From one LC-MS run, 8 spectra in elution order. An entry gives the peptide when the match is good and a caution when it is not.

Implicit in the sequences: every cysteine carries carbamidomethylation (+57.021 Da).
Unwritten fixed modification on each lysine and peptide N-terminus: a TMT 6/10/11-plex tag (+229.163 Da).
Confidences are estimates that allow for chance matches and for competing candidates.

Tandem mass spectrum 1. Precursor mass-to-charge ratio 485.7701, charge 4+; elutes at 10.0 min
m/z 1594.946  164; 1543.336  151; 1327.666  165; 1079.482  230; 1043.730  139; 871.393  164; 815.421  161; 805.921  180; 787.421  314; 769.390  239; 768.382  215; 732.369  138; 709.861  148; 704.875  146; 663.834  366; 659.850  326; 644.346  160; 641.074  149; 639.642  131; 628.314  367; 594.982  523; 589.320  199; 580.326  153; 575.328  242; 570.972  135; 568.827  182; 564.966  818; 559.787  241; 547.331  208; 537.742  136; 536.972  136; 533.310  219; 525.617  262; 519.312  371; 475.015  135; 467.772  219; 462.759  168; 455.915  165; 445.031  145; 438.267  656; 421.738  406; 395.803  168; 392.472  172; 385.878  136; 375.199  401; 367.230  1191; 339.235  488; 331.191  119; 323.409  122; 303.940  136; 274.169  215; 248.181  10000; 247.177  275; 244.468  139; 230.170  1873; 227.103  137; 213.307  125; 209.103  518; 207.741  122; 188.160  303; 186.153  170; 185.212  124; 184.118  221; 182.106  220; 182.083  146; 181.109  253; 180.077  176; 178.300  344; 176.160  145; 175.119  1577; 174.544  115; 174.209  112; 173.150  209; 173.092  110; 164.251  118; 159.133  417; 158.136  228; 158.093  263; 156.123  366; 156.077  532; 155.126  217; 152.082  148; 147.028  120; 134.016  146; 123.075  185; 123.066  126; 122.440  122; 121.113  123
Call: no reliable match

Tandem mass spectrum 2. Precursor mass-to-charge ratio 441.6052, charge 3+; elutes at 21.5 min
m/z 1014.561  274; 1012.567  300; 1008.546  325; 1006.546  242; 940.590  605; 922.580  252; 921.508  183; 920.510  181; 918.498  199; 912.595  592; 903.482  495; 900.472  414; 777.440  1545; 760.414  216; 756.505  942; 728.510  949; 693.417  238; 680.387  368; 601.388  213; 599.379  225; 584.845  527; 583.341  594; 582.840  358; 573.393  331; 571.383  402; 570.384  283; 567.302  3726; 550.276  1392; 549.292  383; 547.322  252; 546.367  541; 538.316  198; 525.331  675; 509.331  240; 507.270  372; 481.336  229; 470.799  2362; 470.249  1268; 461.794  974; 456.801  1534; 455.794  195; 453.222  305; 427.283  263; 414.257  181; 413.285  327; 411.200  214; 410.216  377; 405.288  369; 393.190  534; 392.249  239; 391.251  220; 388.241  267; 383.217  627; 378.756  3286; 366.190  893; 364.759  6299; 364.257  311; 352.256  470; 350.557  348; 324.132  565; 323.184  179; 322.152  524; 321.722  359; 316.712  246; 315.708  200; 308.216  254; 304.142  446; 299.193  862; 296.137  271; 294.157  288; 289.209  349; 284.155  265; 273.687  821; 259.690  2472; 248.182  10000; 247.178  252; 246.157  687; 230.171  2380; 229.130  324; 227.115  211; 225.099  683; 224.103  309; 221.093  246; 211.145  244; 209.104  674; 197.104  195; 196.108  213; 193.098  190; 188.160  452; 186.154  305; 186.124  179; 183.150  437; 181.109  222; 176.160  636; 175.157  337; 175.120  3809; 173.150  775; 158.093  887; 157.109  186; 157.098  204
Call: RLDAVRHAR
Confidence: speculative, 25%
Other contenders: something else, fair, 75%
Ions assigned: 175.120 (y1), 246.157 (y2), 383.217 (y3), 940.590 (b6), 470.799 (b6++), 157.109 (y1-H2O), 158.093 (y1-NH3), 229.130 (y2-NH3), 366.190 (y3-NH3), 920.510 (y8-NH3), 922.580 (b6-H2O), 461.794 (b6-H2O++), 912.595 (a6), 230.171 (cleaved tag), 921.508 (y8-NH3 M+1)

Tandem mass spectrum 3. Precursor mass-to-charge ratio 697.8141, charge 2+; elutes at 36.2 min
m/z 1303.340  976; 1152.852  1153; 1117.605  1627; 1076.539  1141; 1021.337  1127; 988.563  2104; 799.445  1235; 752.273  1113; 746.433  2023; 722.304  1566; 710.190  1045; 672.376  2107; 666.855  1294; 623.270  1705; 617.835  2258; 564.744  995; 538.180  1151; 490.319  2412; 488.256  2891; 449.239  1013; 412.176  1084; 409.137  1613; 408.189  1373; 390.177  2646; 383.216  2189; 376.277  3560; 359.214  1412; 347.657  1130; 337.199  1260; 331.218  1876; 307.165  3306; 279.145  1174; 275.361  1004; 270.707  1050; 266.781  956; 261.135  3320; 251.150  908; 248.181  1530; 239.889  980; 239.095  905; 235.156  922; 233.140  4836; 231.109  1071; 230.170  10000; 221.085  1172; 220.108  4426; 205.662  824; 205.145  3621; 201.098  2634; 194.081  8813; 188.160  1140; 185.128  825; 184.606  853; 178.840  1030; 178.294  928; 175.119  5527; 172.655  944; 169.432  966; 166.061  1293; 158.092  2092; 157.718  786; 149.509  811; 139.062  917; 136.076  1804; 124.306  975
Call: unassigned

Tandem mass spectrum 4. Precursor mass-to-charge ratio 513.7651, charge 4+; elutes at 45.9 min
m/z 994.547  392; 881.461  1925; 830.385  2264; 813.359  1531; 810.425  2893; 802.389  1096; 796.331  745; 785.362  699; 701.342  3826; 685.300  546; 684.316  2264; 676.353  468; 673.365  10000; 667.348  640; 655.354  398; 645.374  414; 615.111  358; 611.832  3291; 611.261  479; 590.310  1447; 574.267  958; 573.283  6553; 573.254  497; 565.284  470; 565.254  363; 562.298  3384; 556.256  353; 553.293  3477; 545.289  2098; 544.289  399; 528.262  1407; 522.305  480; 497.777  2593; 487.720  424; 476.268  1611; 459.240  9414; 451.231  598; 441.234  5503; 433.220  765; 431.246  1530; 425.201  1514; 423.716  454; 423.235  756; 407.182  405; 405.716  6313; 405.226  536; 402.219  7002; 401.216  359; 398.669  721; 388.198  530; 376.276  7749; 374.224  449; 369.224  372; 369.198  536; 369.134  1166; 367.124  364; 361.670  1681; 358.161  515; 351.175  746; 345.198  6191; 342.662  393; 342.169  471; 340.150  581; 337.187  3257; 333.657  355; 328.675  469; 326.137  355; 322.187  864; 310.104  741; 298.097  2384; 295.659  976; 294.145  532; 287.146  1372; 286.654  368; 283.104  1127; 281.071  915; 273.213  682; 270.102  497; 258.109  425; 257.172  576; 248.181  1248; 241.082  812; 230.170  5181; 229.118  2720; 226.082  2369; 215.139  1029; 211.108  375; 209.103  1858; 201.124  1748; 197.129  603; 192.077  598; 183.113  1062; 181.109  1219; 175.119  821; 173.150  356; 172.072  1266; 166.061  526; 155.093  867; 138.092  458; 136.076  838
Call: unknown

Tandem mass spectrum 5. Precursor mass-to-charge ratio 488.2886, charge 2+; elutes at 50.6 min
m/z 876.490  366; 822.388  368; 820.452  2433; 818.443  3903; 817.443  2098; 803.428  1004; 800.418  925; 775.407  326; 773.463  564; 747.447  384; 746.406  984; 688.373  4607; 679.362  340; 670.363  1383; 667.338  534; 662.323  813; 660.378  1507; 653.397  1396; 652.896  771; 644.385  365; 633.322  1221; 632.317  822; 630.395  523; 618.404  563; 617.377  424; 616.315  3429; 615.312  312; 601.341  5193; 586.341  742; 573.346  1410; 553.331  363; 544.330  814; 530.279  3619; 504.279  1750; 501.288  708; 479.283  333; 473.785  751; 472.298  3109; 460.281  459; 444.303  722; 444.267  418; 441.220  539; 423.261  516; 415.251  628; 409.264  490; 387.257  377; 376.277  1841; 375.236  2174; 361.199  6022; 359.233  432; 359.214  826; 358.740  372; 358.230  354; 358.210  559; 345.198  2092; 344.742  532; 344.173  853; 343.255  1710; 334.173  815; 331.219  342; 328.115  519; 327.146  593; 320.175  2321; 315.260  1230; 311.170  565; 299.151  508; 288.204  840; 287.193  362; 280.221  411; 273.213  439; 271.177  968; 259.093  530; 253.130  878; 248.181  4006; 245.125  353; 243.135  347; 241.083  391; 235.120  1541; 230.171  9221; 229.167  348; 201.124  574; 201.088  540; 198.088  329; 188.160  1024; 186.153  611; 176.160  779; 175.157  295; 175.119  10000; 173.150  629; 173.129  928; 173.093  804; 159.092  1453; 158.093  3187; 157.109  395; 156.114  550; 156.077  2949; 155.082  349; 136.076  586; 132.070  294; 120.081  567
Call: no peptide assigned

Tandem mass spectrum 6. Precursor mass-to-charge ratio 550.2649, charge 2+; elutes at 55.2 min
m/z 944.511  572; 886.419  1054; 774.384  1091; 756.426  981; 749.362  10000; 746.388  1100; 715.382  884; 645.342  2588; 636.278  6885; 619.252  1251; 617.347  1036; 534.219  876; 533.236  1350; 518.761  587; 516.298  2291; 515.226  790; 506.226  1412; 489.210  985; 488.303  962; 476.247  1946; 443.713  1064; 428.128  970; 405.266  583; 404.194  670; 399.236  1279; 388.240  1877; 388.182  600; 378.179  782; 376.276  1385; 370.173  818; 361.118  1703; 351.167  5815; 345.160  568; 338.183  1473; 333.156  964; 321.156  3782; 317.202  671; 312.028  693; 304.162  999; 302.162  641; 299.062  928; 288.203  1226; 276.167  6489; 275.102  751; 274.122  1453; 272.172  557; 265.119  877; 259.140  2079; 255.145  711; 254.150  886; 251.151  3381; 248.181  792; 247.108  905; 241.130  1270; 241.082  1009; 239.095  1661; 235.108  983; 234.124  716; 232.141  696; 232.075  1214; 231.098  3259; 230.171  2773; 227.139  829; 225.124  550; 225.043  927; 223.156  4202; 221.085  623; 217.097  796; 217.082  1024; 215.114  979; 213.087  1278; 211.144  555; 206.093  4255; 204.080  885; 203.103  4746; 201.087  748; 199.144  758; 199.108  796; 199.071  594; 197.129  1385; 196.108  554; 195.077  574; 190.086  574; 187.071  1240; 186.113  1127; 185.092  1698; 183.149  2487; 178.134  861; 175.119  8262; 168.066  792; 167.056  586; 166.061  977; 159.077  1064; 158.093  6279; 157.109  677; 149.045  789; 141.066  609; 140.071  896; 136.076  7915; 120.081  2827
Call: unidentified

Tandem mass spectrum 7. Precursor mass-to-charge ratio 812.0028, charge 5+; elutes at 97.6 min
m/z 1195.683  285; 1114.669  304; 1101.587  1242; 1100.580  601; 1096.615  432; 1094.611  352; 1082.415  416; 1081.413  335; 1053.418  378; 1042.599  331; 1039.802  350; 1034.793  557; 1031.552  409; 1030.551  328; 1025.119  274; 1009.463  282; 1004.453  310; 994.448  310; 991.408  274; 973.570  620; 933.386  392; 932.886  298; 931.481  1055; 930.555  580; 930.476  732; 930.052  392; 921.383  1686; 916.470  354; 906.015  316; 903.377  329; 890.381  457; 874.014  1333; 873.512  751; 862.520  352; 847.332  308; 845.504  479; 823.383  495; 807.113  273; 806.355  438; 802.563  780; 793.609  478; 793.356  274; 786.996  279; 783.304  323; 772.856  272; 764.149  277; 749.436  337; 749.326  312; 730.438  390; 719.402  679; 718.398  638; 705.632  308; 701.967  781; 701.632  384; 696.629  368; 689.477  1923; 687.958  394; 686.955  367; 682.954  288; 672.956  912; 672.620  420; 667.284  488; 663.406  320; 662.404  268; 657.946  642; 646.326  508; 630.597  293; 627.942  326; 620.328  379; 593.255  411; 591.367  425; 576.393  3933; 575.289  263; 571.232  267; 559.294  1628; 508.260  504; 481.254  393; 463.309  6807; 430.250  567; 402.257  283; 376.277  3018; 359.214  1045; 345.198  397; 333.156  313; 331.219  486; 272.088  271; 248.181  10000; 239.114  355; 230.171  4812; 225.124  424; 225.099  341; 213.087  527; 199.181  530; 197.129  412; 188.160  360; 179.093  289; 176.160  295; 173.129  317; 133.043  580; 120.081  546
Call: not identified

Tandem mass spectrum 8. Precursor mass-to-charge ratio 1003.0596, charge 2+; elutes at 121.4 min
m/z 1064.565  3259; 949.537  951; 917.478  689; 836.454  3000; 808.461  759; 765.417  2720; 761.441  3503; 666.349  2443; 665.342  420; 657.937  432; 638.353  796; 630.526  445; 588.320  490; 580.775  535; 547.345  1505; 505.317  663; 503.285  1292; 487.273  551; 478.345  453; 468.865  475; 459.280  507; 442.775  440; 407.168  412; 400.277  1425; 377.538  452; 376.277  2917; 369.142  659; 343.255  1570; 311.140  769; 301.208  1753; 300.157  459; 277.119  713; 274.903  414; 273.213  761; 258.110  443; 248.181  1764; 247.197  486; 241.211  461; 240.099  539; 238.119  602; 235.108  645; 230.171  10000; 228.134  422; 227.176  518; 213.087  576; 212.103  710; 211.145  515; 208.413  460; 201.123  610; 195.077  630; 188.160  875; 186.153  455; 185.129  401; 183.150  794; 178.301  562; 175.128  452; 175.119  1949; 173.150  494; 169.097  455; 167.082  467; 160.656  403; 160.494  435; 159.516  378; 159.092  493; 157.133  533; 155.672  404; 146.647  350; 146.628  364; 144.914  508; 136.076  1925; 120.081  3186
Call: no peptide assigned
Several fragments fit a peptide of similar m/z: LCYVALDFEQEMATAASSSSLEK/3 at m/z 1003.51, with 376.277 (y1), 503.285 (b2), 505.317 (y2), 666.349 (b3), 765.417 (b4), 836.454 (b5), 949.537 (b6), 1064.565 (b7)

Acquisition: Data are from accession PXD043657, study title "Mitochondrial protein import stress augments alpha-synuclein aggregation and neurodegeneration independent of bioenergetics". The sample was taken from Mus musculus. Sample conditions: material: spinal cord, Triton X-100 insoluble fraction; extract: 0.5% Triton X-100 insoluble fraction. Digestion was done with trypsin. The spectra were recorded on Orbitrap Fusion Lumos.